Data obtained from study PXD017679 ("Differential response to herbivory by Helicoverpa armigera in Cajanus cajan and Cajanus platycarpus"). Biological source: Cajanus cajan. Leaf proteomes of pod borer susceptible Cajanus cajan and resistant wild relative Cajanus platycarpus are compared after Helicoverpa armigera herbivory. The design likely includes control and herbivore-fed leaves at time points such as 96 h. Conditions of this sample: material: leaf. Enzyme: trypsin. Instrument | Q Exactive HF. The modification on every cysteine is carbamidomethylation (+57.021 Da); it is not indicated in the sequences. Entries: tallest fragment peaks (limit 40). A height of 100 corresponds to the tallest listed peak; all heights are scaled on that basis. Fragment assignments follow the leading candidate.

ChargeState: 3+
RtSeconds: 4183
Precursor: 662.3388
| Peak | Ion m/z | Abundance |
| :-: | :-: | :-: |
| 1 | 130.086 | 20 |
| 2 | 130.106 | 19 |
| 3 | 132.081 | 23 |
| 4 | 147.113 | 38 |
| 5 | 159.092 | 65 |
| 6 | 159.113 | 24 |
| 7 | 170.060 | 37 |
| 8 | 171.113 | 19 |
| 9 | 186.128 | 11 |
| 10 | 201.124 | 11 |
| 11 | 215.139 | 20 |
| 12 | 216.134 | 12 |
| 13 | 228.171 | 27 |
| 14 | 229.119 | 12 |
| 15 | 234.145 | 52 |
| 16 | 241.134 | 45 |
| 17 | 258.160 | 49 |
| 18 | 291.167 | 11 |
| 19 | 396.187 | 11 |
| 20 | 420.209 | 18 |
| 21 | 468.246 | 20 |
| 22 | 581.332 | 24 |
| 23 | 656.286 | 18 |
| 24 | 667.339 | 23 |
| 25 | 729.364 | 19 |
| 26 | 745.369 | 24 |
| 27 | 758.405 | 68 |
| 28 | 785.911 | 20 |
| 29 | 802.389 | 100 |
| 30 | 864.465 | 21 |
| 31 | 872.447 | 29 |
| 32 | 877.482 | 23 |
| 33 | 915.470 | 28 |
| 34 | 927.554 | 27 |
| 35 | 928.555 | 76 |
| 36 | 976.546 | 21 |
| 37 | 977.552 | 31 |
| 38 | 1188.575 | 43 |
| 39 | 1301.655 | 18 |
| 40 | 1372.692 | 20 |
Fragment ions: 147.11 -> y1 +K, 234.15 -> y2 +S, 291.17 -> y3 +G, 420.21 -> y4 +E, 758.41 -> y7 +PIQ, 872.45 -> y8 +N, 729.36 -> y13^2, 785.91 -> y14^2 +I, 130.09 -> y1-17, 216.13 -> y2-18, 258.16 -> a2, 468.25 -> PIQE internal, 159.09 -> immonium W
Candidate peptides:
- WVEILDNDKNPIQEGSK: confident, 99%
Monoisotopic mass: 1983.9902 Da; Precursor mass error: +2.2 ppm; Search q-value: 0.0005; Observed mass: 1983.995 Da